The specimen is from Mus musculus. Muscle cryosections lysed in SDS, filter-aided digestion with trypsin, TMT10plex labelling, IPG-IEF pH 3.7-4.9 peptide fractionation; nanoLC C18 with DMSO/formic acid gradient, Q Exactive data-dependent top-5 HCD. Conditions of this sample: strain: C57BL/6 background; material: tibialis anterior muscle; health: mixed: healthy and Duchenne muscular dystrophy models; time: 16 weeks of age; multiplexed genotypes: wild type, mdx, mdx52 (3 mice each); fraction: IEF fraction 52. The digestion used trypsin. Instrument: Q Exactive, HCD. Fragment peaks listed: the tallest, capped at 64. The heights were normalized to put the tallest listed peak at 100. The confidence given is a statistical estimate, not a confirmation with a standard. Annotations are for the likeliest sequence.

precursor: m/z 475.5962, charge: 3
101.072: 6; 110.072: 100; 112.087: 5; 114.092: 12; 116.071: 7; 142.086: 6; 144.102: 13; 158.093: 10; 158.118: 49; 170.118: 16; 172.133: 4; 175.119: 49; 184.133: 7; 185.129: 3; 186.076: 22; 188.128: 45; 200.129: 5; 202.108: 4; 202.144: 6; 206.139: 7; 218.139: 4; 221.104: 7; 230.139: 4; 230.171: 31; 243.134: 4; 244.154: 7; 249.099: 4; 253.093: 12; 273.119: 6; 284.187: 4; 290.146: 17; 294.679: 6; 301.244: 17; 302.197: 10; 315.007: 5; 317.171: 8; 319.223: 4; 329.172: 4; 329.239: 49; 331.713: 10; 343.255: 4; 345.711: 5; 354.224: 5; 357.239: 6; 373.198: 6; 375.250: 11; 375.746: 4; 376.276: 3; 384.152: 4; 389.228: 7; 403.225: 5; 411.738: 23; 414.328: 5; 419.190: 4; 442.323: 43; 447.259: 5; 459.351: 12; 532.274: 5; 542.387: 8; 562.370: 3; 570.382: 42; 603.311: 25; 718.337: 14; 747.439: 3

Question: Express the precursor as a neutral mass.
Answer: From (m/z − 1.00728) × 3 we get 1423.767 Da.

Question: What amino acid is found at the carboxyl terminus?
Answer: The residue is arginine (R).

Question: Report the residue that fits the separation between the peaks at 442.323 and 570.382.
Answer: Difference 128.059, in line with glutamine (Q) (residue mass 128.059).

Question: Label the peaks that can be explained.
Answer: 101.07 Q immonium; 110.07 H immonium; 112.09 R-NH3 immonium; 158.09 y1-NH3; 175.12 y1; 185.13 int AL; 230.17 cleaved tag; 243.13 int LE; 253.09 int HN(+0.98); 273.12 y2-NH3; 290.15 y2; 301.24 a1; 329.24 b1; 345.71 b4-NH3^2+; 354.22 b4^2+; 403.23 b5-NH3^2+; 411.74 b5^2+; 414.33 a2; 419.19 y3; 442.32 b2; 447.26 b6^2+; 532.27 y4; 542.39 a3; 570.38 b3; 603.31 y5; 718.34 y6

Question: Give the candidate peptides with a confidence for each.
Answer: (+229.16)-VIQHN(+0.98)ALEDR
Chance of being right: 99%

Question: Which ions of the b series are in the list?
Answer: b1, b2, b3, b4, b5 and b6.

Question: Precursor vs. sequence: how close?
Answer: From the calculated m/z, 475.5947, an error of +3.2 ppm follows.